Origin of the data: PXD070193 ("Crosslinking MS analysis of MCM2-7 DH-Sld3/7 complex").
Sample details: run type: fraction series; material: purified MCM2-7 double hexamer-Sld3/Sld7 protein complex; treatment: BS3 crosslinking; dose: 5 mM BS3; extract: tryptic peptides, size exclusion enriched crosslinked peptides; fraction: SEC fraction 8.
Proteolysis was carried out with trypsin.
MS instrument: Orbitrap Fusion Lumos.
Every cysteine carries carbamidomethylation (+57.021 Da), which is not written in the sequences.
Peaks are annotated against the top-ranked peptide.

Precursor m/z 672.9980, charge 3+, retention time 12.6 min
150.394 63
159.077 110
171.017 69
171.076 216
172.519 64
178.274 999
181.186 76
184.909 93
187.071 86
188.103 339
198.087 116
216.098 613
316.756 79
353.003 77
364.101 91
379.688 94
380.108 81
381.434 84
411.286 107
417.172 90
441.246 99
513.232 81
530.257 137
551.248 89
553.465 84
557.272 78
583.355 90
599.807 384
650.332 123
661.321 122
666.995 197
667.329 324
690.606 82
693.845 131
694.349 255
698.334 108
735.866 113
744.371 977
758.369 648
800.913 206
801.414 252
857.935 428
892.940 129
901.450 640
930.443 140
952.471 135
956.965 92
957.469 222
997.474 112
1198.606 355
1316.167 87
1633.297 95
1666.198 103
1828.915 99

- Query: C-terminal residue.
  K (lysine).

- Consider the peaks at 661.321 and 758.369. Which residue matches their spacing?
  Observed 97.048, residue mass 97.053, matched to proline (P).

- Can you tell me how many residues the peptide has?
  19 amino acid residues.

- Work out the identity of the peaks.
  661.321 (y6) | 758.369 (y7 +P) | 379.688 (y7^2) | 1198.606 (y11) | 599.807 (y11^2) | 650.332 (y12^2 +T) | 693.845 (y13^2 +S) | 744.371 (y14^2 +T) | 800.913 (y15^2 +I) | 857.935 (y16^2 +N) | 901.450 (y17^2 +S) | 216.098 (b2 +NT) | 417.172 (b4 +SN) | 530.257 (b5 +I) | 892.940 (y17-NH3^2) | 198.087 (b2-H2O) | 513.232 (b5-NH3) | 188.103 (a2) | 666.995 (precursor-H2O^3) | 667.329 (precursor-NH3^3) | 441.246 (internal-PTNK) | 801.414 (y15^2 isotope)

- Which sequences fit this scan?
  NTSNITSTPTNKPPENSSK (prob. 0.99)

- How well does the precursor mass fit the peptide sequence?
  We calculate m/z 672.9993, so the error is -1.9 ppm.

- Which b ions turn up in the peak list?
  b2, b4 and b5.

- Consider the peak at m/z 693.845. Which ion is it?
  m/z 693.845 is identified as y13^2, representing the last 13 residues (STPTNKPPENSSK), charge 2+.

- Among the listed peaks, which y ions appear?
  y6, y7, y11, y12, y13, y14, y15, y16 and y17.